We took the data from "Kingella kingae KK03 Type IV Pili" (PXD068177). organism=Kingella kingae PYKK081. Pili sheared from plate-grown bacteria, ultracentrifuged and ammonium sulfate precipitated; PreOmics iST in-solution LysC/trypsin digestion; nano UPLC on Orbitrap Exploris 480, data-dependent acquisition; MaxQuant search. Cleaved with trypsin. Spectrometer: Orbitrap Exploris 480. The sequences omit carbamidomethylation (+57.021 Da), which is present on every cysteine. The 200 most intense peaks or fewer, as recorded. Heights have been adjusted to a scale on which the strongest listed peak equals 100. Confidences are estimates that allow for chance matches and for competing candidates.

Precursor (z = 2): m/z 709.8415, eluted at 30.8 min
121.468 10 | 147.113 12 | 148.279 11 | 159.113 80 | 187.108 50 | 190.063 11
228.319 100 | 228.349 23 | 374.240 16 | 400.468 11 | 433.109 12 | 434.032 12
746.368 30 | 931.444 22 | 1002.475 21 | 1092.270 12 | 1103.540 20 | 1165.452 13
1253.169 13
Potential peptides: {"SVETANADQEAGVK": "very high, 99%"}
Chemical formula: C57H95N17O25; Calculated mass: 1417.6685 Da; Explained intensity: 53%; Bond coverage: 7 of 13; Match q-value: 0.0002; Protein: Chaperonin GroEL (groEL, A0A1W1WV69); Position in protein: 428-441; Species: Kingella kingae; Residues whose order the peaks leave open: S1-V2, N6-A7, D8-E10, A11-V13
Peak assignments: 147.113: y1, 374.240: y4, 746.368: y7, 931.444: y9, 1002.475: y10, 1103.540: y11, 187.108: b2, 159.113: a2